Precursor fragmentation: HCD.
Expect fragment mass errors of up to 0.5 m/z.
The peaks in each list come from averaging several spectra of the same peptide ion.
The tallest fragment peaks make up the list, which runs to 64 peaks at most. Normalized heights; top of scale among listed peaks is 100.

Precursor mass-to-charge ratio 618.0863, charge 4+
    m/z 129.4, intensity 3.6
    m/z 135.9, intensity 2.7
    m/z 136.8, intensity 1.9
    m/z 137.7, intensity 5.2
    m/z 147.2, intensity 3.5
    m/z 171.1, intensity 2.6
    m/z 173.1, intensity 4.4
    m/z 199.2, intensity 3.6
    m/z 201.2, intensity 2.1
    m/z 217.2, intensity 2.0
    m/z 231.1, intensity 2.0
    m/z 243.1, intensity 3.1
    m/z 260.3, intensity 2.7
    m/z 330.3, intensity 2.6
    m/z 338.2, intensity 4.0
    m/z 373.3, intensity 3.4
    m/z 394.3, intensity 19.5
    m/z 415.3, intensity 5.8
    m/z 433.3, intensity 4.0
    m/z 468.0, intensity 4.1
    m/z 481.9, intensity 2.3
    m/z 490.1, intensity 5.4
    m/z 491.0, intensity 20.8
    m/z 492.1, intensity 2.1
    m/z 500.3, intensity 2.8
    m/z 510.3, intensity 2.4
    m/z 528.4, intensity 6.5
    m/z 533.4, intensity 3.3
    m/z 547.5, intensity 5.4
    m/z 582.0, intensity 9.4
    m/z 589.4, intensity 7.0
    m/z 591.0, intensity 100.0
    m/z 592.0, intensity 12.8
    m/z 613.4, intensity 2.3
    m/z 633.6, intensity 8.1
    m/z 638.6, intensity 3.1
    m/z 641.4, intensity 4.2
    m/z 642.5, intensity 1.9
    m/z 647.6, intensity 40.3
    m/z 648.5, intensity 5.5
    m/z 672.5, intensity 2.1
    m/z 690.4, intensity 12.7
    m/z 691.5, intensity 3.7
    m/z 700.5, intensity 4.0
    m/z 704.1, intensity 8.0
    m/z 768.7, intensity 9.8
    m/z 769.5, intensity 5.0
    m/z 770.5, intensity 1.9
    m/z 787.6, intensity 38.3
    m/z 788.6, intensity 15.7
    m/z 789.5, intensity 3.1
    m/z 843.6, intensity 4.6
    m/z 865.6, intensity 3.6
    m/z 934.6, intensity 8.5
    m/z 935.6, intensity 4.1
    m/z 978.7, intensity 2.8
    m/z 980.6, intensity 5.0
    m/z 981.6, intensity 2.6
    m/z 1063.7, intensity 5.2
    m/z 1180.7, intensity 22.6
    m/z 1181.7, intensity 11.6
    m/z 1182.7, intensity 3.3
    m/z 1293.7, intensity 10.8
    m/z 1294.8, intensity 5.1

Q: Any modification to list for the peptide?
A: No, there is none to report.

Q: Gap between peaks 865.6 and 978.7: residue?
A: Observed difference: 113.1. Matching residue: leucine or isoleucine (L/I). Residue mass: 113.1.

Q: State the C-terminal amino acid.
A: It is lysine (K).

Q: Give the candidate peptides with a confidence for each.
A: TVHLREELSDLIEFPTSELLK
Confidence: 99%

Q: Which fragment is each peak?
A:
147.2: y1
173.1: a2
201.2: b2
260.3: y2
338.2: b3
373.3: y3
394.3: y7 2+ or b10 3+
468.0: y8 2+
533.4: b9 2+
582.0: b10-H2O 2+
591.0: b10 2+
647.6: b11 2+
672.5: y6-H2O
690.4: y6
691.5: y6 isotope
704.1: b12 2+
768.7: b13 2+
787.6: y7
788.6: y7 isotope
865.6: b7
934.6: y8
935.6: y8 isotope
978.7: b8
1063.7: y9
1180.7: b10
1181.7: b10 isotope
1293.7: b11
1294.8: b11 isotope